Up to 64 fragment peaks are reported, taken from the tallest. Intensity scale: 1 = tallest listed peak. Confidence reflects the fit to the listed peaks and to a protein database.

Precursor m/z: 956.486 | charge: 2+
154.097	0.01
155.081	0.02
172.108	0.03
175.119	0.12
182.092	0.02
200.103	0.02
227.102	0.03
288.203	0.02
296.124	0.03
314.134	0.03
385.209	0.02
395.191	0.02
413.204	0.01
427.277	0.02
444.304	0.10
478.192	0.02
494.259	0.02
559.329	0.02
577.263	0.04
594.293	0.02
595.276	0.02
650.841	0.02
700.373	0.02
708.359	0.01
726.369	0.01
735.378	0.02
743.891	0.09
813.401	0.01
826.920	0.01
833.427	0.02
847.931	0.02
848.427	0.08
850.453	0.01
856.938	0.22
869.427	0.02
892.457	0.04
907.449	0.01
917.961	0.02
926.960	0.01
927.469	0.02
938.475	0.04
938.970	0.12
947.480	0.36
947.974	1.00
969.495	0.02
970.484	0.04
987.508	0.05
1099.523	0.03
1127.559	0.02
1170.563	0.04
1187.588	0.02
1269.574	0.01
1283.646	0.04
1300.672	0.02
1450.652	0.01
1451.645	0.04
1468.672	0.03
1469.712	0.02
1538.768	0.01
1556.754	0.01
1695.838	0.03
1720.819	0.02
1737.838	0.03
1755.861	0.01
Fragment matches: 175.12 is y(1) +R; 444.30 is y(3) +LR; 559.33 is y(4) +D; 850.45 is y(6) +YQ; 987.51 is y(7) +H; 1187.59 is y(9) +AE; 594.29 is y(9)(2+); 1300.67 is y(10) +L; 650.84 is y(10)(2+); 700.37 is y(11)(2+) +V; 743.89 is y(12)(2+) +S; 856.94 is y(14)(2+) +PE; 892.46 is y(15)(2+) +A; 200.10 is b(2) +QA; 1468.67 is b(13); 1737.84 is b(15) +LR; 869.43 is b(15)(2+); 427.28 is y(3)-NH3; 833.43 is y(6)-NH3; 969.50 is y(7)-H2O; 970.48 is y(7)-NH3; 1099.52 is y(8)-NH3; 1170.56 is y(9)-NH3; 1283.65 is y(10)-NH3; 735.38 is y(12)-NH3(2+); 1695.84 is y(14)-NH3; 847.93 is y(14)-H2O(2+); 848.43 is y(14)-NH3(2+); 182.09 is b(2)-H2O; 595.28 is b(6)-NH3; 708.36 is b(7)-NH3; 907.45 is b(9)-H2O; 1450.65 is b(13)-H2O; 1451.65 is b(13)-NH3; 1720.82 is b(15)-NH3; 172.11 is a(2); 947.48 is prec-H2O(2+); 947.97 is prec-NH3(2+); 227.10 is internal PE; 296.12 is internal PES-H2O; 314.13 is internal PES; 413.20 is internal PESV
Top candidate: QAPESVLAEHYQDLRR - very strong, 99%
Modified residues: none
Chemical formula: C82H130N26O27
Monoisotopic mass: 1910.9599 Da
Bonds covered: 11 of 15
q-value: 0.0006
Protein match: Nucleoside diphosphate kinase, mitochondrial (NME4, O00746)
Species: Homo sapiens
Precursor neutral mass: 1910.957 Da
Specificity: one end was not made by the enzyme
Order not fixed by the main ion series: P3-E4, A8-E9, Y11-Q12, L14-R15

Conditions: The sample was prepared from Homo sapiens. Sample details: strain: HEK293T; material: cells; treatment: bait: NME4. The peptides come from proteins digested with trypsin. Instrument: Q Exactive HF, HCD.